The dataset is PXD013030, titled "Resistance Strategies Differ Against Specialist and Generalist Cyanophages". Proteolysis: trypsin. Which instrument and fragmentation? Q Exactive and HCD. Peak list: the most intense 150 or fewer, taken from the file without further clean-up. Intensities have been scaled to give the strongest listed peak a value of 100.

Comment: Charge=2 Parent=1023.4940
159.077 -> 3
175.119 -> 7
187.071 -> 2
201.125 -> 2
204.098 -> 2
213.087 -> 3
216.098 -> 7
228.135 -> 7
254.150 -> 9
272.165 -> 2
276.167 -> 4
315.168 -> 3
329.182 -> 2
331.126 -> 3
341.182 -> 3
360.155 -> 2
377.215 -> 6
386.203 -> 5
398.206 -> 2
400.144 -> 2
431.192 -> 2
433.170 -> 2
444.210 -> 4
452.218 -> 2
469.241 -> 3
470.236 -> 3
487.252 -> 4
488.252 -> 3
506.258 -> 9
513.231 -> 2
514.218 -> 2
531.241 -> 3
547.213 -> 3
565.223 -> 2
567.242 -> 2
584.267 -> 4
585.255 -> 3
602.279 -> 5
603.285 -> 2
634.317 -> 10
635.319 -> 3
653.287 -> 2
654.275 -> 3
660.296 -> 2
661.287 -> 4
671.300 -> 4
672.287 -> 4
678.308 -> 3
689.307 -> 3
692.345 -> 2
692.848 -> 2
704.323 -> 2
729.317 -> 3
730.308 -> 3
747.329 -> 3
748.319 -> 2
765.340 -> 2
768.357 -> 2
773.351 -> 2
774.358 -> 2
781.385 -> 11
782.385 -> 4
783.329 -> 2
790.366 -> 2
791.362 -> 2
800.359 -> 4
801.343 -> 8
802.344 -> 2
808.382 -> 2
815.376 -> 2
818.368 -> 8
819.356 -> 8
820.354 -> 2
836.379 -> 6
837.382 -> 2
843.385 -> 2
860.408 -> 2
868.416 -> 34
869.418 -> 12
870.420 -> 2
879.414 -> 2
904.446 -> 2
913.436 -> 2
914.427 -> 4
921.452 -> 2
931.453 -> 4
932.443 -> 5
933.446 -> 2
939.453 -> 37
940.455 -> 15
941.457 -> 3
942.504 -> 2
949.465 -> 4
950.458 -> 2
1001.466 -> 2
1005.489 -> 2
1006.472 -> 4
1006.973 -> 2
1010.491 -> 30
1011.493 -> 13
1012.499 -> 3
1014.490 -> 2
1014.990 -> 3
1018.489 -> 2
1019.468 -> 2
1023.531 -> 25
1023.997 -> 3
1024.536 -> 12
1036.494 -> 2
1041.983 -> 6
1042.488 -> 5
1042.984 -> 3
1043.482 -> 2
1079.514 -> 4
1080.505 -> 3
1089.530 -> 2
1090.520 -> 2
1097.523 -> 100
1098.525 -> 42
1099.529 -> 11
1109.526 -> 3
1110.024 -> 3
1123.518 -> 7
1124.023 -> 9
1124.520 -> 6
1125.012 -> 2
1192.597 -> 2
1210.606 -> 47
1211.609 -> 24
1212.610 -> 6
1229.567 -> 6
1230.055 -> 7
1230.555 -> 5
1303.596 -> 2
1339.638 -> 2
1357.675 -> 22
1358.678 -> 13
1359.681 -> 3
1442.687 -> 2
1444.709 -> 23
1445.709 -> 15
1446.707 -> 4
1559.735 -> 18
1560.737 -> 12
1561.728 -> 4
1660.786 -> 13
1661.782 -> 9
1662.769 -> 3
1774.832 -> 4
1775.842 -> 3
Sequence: ASLNTDSFISAASFQETTR
Chance of being right: 99%
Other possibilities: none
Calculated mass: 2044.9702 Da
Precursor error: +1.6 ppm
Matched intensity: 74%
Cleavages seen: 17 of 18
Residues the ladder does not order: A1-S2
Annotated peaks:
  159.08 b2
  175.12 y1
  201.13 int(SL)
  216.10 int(NT)
  228.14 int(LN)
  254.15 b3-H2O
  276.17 y2
  315.17 int(SLN)
  329.18 int(LNT)
  331.13 int(NTD)
  377.22 y3
  386.20 b4
  444.21 int(LNTD)
  469.24 b5-H2O
  487.25 b5
  506.26 y4
  584.27 b6-H2O
  585.26 b6-NH3
  602.28 b6
  603.29 b6 iso1
  634.32 y5
  635.32 y5 iso1
  671.30 b7-H2O
  672.29 b7-NH3
  689.31 b7
  781.39 y6
  782.39 y6 iso1
  808.38 a8
  818.37 b8-H2O
  819.36 b8-NH3
  820.35 b8-NH3 iso1
  836.38 b8
  837.38 b8 iso1
  868.42 y7
  869.42 y7 iso1
  870.42 y7 iso2
  921.45 y8-H2O
  931.45 b9-H2O
  932.44 b9-NH3
  933.45 b9-NH3 iso1
  939.45 y8
  940.46 y8 iso1
  941.46 y8 iso2
  949.47 b9
  1010.49 y9
  1011.49 y9 iso1
  1012.50 y9 iso2
  1014.49 parent-H2O 2+
  1014.99 parent-H2O 2+ iso1
  1018.49 b10-H2O
  1019.47 b10-NH3
  1036.49 b10
  1079.51 y10-H2O
  1089.53 b11-H2O
  1097.52 y10
  1098.53 y10 iso1
  1099.53 y10 iso2
  1192.60 y11-H2O
  1210.61 y11
  1211.61 y11 iso1
  1212.61 y11 iso2
  1357.68 y12
  1358.68 y12 iso1
  1359.68 y12 iso2
  1444.71 y13
  1445.71 y13 iso1
  1446.71 y13 iso2
  1559.74 y14
  1560.74 y14 iso1
  1561.73 y14 iso2
  1660.79 y15
  1661.78 y15 iso1
  1774.83 y16
  1775.84 y16 iso1